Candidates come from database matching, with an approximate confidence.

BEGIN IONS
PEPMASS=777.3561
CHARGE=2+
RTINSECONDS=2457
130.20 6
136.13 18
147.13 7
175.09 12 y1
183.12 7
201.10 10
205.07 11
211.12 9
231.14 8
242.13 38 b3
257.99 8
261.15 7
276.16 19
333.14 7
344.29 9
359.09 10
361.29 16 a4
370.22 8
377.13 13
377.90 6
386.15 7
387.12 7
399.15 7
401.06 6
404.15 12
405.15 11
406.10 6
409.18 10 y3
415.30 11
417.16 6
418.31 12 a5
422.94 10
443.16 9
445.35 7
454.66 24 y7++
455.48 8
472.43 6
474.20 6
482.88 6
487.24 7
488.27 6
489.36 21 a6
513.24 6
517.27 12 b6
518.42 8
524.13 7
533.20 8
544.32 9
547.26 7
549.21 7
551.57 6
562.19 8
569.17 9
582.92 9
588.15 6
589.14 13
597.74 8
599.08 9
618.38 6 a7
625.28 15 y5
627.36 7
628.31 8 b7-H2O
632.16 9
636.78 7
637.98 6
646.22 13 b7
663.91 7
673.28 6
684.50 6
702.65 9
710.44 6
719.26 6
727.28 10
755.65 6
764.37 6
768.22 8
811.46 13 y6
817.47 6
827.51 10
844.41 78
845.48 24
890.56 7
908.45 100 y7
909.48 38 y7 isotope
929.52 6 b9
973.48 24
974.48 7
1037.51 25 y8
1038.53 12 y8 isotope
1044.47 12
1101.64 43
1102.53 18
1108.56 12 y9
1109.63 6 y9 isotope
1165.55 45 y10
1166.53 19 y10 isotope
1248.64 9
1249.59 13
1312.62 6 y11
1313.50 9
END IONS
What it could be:
1. AGIFGAEPWSESM(ox)R: 99%
Modified residues: oxidation on M13
Calculated mass: 1552.6980 Da
Precursor error: -0.2 ppm
Bonds covered: 9 of 13
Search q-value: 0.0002
Observed mass: 1552.698 Da
Residues the ladder does not order: A1-I3, S10-E11, S12-M13

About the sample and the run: Sample details: organism: Ruminiclostridium cellulolyticum + Desulfovibrio vulgaris + Methanospirillum hungatei + Methanosaeta concilii; strain: H10 + Hildenborough + JF-1 + GP6; material: cells (quad-culture cell pellet); medium: modified VM medium with 10 g/L cellulose. Enzyme used for proteolysis: trypsin. How were the spectra acquired? On LTQ Orbitrap Elite, using HCD. Fragments were measured at unit resolution, so match them within 0.5 m/z.